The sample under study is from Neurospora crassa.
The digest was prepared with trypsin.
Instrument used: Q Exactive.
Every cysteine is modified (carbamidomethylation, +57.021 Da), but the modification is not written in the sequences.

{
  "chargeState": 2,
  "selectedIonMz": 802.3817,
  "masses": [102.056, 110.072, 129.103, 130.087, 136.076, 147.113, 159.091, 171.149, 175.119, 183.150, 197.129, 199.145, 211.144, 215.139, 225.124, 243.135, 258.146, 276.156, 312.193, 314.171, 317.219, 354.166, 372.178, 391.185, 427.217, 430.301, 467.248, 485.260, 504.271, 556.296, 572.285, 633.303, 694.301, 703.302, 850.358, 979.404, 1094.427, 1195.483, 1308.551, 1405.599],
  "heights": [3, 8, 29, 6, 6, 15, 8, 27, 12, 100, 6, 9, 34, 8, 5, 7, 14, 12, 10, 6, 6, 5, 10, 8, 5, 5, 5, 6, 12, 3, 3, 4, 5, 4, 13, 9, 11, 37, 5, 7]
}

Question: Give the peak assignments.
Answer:
- 147.11: y1
- 276.16: y2
- 391.19: y3
- 504.27: y4
- 633.30: y5
- 850.36: y7
- 979.40: y8
- 1094.43: y9
- 1195.48: y10
- 1308.55: y11
- 1405.60: y12
- 703.30: y12²⁺
- 199.15: b2
- 129.10: y1-H2O
- 130.09: y1-NH3
- 258.15: y2-H2O
- 694.30: y12-H2O²⁺
- 171.15: a2
- 183.15: int PI-CO
- 197.13: int VP
- 211.14: int PI
- 215.14: int IT
- 225.12: int EL-H2O
- 243.14: int EL
- 312.19: int PIT
- 427.22: int PITD
- 102.06: immonium E

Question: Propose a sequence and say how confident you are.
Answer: VVPITDEGCELDEK 99%

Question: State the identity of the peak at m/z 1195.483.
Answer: The peak at m/z 1195.483 is the ion y10, which here means the last 10 residues (TDEGCELDEK), charge 1+.